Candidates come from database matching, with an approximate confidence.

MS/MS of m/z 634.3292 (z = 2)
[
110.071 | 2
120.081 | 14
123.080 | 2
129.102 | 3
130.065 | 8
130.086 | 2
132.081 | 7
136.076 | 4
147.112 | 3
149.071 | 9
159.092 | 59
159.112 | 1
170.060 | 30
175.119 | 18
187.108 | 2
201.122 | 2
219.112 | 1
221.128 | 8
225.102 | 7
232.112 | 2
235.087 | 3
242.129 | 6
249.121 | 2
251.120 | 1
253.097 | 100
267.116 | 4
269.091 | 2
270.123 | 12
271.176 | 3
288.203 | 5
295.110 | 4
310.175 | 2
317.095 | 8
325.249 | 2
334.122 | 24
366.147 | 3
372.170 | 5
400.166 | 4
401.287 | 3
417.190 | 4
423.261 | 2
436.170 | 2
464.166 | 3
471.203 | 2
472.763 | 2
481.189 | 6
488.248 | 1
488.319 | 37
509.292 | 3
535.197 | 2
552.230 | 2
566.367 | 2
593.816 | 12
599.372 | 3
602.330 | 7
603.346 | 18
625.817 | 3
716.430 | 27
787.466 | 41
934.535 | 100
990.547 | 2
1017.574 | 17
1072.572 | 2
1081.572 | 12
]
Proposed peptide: WM[Oxidation]FALDSIIR
Confidence: 99%
Modified residues: oxidation on M2; Formula: C59H90N14O15S; Precursor error: +0.6 ppm; Explained intensity: 62%; Bonds covered: 9 of 9; Source protein: Mitogen-activated protein kinase kinase kinase 5 (MAP3K5, Q99683); Location: 1151-1160; Taxon: Homo sapiens; Precursor neutral mass: 1266.644 Da; Order not fixed by the main ion series: none
Fragment assignments:
[
110.071 | 2 "?"
120.081 | 14 "immonium F"
123.080 | 2 "?"
129.102 | 3 "?"
130.065 | 8 "?"
130.086 | 2 "?"
132.081 | 7 "?"
136.076 | 4 "?"
147.112 | 3 "?"
149.071 | 9 "?"
159.092 | 59 "immonium W"
159.112 | 1 "?"
170.060 | 30 "?"
175.119 | 18 "y1"
187.108 | 2 "?"
201.122 | 2 "int(SI)"
219.112 | 1 "int(FA)"
221.128 | 8 "?"
225.102 | 7 "?"
232.112 | 2 "?"
235.087 | 3 "?"
242.129 | 6 "?"
249.121 | 2 "?"
251.120 | 1 "?"
253.097 | 100 "?"
267.116 | 4 "int(M[Oxidation]F-CO)"
269.091 | 2 "?"
270.123 | 12 "b2-CH4SO"
271.176 | 3 "y2-NH3"
288.203 | 5 "y2"
295.110 | 4 "int(M[Oxidation]F)"
310.175 | 2 "?"
317.095 | 8 "?"
325.249 | 2 "?"
334.122 | 24 "b2"
366.147 | 3 "int(M[Oxidation]FA)"
372.170 | 5 "?"
400.166 | 4 "?"
401.287 | 3 "y3"
417.190 | 4 "b3-CH4SO"
423.261 | 2 "?"
436.170 | 2 "?"
464.166 | 3 "?"
471.203 | 2 "?"
472.763 | 2 "?"
481.189 | 6 "b3"
488.248 | 1 "?"
488.319 | 37 "y4"
509.292 | 3 "?"
535.197 | 2 "?"
552.230 | 2 "b4"
566.367 | 2 "?"
593.816 | 12 "?"
599.372 | 3 "?"
602.330 | 7 "precursor-CH4SO++"
603.346 | 18 "y5"
625.817 | 3 "precursor-NH3++"
716.430 | 27 "y6"
787.466 | 41 "y7"
934.535 | 100 "y8"
990.547 | 2 "?"
1017.574 | 17 "y9-CH4SO"
1072.572 | 2 "?"
1081.572 | 12 "y9"
]

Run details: The sample comes from Homo sapiens. Sample details: tag: FLAG. MS2 fragmentation method: HCD.